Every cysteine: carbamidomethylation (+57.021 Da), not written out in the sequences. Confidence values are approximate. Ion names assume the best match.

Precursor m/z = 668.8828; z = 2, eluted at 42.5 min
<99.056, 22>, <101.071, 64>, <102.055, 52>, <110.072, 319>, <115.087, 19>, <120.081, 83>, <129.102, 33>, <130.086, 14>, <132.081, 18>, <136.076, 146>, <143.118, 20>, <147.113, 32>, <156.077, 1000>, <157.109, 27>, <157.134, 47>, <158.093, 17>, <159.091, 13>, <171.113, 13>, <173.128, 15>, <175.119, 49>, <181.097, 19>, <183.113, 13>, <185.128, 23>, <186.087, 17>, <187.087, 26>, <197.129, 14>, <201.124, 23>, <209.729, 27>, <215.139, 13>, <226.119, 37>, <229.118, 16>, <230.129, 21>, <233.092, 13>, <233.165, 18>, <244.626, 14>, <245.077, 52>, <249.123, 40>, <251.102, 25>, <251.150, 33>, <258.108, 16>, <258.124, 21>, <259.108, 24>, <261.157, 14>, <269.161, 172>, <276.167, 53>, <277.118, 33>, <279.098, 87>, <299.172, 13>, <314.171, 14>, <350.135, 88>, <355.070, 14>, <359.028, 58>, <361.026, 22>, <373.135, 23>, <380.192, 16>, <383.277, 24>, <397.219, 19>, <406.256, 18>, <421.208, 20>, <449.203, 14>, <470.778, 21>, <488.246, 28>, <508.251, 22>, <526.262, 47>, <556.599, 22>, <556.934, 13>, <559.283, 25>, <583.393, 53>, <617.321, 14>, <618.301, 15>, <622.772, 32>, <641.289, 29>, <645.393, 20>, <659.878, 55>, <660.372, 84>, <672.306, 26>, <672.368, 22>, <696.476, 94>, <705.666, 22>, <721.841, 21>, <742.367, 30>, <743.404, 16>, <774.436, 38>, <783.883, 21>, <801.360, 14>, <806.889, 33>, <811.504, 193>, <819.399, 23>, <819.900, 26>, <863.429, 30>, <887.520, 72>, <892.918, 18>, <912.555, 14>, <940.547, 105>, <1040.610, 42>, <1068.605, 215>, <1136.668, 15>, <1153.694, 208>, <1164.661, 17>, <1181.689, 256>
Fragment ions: 156.08 [y1], 110.07 [imm. H], 1181.69 [b10], 1068.61 [b9], 1153.69 [a10], 811.50 [b7], 269.16 [y2], 940.55 [b8], 696.48 [b6], 660.37 [parent-NH3²⁺], 101.07 [imm. Q], 659.88 [parent-H2O²⁺], 583.39 [b5], 102.06 [imm. E], 245.08 [int DE], 526.26 [y4], 1040.61 [a9], 251.15 [y2-H2O], 641.29 [y5], 383.28 [b3], 201.12 [int LS], 373.14 [int DEQ], 508.25 [y4-H2O], 470.78 [b8²⁺], 397.22 [y3], 406.26 [b7²⁺], 1164.66 [b10-NH3], 380.19 [y3-NH3], 258.11 [int EQ], 229.12 [int ID], 173.13 [int LS-CO], 912.56 [a8], 183.11 [int LS-H2O]
Candidate: RILSLIDEQLH [65%] / RILSLLDEQLH [35%]
Measured neutral mass: 1335.751 Da

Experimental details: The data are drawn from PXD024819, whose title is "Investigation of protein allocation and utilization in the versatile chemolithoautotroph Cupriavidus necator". Sample source (organism): Cupriavidus necator H16. Sample conditions: strain: H16 (DSM 428); genome: GCA_000009285.2; material: whole cells; setting: chemostat steady state; medium: minimal medium, ammonium limitation (fructose carbon source); dilution rate: 0.20 per hour. Digestion was done with trypsin. Acquisition details: instrument Q Exactive HF, fragmentation HCD.